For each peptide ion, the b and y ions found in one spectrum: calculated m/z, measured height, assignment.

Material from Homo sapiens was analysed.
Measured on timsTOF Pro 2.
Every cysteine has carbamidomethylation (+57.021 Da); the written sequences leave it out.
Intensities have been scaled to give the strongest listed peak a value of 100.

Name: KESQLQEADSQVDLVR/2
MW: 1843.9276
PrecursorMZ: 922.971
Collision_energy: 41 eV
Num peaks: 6
473.2354 53 b4
586.3195 49 b5
714.3781 33 b6
914.4578 64 b8
1131.5641 100 y10
1259.6227 69 y11

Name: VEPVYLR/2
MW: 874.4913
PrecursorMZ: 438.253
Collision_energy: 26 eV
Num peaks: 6
288.2030 17 y2
425.2395 20 b4
451.2664 99 y3
550.3348 48 y4
647.3875 100 y5
776.4301 11 y6

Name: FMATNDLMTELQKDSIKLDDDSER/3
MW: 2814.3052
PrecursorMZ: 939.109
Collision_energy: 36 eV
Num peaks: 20
391.1936 25 y3
451.2010 49 b4
506.2205 47 y4
565.2439 57 b5
621.2474 59 y5
762.3653 48 b13^2+
849.3585 46 y7
919.9368 53 b16^2+
946.4658 42 y16^2+
977.4534 33 y8
983.9843 100 b17^2+
1011.9860 44 y17^2+
1068.5281 29 y18^2+
1090.5375 34 y9
1155.5532 33 b20^2+
1183.0630 74 y20^2+
1233.5869 36 y21^2+
1269.1055 46 y22^2+
1292.5964 44 y11
1395.6283 35 b12

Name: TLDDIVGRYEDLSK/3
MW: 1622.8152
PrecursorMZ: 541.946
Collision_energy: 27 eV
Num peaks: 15
234.1448 14 y2
347.2289 7 y3
445.1929 9 b4
462.2558 9 y4
484.2458 27 y8^2+
517.2693 17 b9^2+
558.2770 14 b5
590.3220 26 y10^2+
647.8355 19 y11^2+
657.3454 13 b6
705.3490 100 y12^2+
754.3618 13 y6
761.8910 10 y13^2+
910.4629 15 y7
1066.5527 4 y9

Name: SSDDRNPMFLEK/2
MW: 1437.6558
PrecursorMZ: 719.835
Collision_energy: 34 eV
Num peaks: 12
276.1554 49 y2
389.2395 100 y3
536.3079 12 y4
561.2263 59 b5
675.2692 59 b6
764.4011 73 y6
772.3220 62 b7
878.4440 73 y7
903.3625 66 b8
1050.4309 47 b9
1163.5150 29 b10
1292.5576 30 b11

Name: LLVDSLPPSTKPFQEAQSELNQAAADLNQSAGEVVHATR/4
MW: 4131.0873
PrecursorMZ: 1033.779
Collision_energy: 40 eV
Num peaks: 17
227.1754 100 b2
326.2438 54 b3
347.2037 46 y3
528.3028 47 b5
641.3868 93 b6
738.4396 25 b7
855.4319 60 y17^2+
862.4669 73 b16^2+
868.4636 81 y8
919.4612 79 y18^2+
976.4827 53 y19^2+
1026.5327 25 y10
1033.0247 57 y20^2+
1034.5334 61 b19^2+
1091.0756 47 b20^2+
1141.0620 80 y22^2+
1212.1262 21 b22^2+

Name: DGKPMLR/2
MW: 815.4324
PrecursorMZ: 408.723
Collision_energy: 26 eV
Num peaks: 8
288.2030 5 y2
301.1506 4 b3
398.2034 6 b4
419.2435 7 y3
516.2963 100 y4
642.3279 8 b6
644.3912 2 y5
701.4127 5 y6

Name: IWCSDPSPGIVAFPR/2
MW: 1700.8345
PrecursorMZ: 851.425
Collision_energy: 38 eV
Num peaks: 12
300.1707 62 b2
460.2013 14 b3
490.2773 69 y4
589.3456 72 y5
662.2603 100 b5
759.3130 85 b6
846.3451 13 b7
856.5040 14 y8
1000.4193 45 b9
1040.5887 87 y10
1155.6157 33 y11
1402.6783 15 y13

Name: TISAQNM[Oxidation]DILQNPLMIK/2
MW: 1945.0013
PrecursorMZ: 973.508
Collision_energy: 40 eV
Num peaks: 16
260.1969 84 y2
391.2374 85 y3
501.2668 68 b5
601.3742 83 y5
715.4171 100 y6
762.3451 64 b7
843.4757 80 y7
877.3720 68 b8
956.5598 17 y8
990.4561 58 b9
1103.5402 80 b10
1184.6708 91 y10
1231.5988 70 b11
1331.7062 57 y11
1345.6416 16 b12
1555.7784 65 b14

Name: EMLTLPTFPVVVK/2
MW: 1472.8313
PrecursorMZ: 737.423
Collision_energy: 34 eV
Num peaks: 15
261.0904 24 b2
345.2496 17 y3
374.1744 10 b3
475.2221 23 b4
541.3708 10 y5
588.3062 30 b5
685.3589 5 b6
688.4392 6 y6
789.4869 10 y7
886.5397 100 y8
999.6237 12 y9
1100.6714 17 y10
1213.7555 3 y11
1228.6646 11 b11
1327.7330 9 b12

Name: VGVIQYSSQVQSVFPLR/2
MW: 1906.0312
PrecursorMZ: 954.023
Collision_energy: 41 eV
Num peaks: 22
369.2496 66 b4
385.2558 66 y3
497.3082 52 b5
532.3242 82 y4
631.3926 100 y5
660.3715 51 b6
718.4246 68 y6
747.4036 27 b7
834.4356 29 b8
846.4832 49 y7
945.5516 12 y8
962.4942 59 b9
1061.5626 41 b10
1073.6102 27 y9
1160.6422 35 y10
1189.6212 27 b11
1247.6743 49 y11
1276.6532 45 b12
1375.7216 10 b13
1410.7375 10 y12
1522.7900 53 b14
1538.7961 40 y13